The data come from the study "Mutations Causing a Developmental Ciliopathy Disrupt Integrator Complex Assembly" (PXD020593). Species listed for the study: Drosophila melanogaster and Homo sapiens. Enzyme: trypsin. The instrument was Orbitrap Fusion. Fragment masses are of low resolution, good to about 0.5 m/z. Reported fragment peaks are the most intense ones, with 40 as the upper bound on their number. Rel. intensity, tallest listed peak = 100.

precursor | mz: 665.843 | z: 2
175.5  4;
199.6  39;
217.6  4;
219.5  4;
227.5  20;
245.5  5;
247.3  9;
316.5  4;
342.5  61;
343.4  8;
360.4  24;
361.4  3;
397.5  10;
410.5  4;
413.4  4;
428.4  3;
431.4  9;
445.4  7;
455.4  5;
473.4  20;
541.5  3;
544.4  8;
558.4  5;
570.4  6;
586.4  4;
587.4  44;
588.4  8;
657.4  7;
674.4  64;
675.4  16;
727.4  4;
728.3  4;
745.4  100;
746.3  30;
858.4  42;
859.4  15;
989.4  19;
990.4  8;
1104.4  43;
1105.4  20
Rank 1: LLDMLASPNSNR
Probability: 99%
Mods: none | Chemical formula: C55H95N17O19S | Order not shown by the fragments: P8-R12
What each peak is:
587.4: y5+
674.4: y6+
745.4: y7+
858.4: y8+
989.4: y9+
1104.4: y10+
342.5: b3+
473.4: b4+
586.4: b5+
570.4: y5-NH3+
455.4: b4-H2O+
445.4: a4+
558.4: a5+
588.4: y5+ M+1
675.4: y6+ M+1
746.3: y7+ M+1
859.4: y8+ M+1
990.4: y9+ M+1
1105.4: y10+ M+1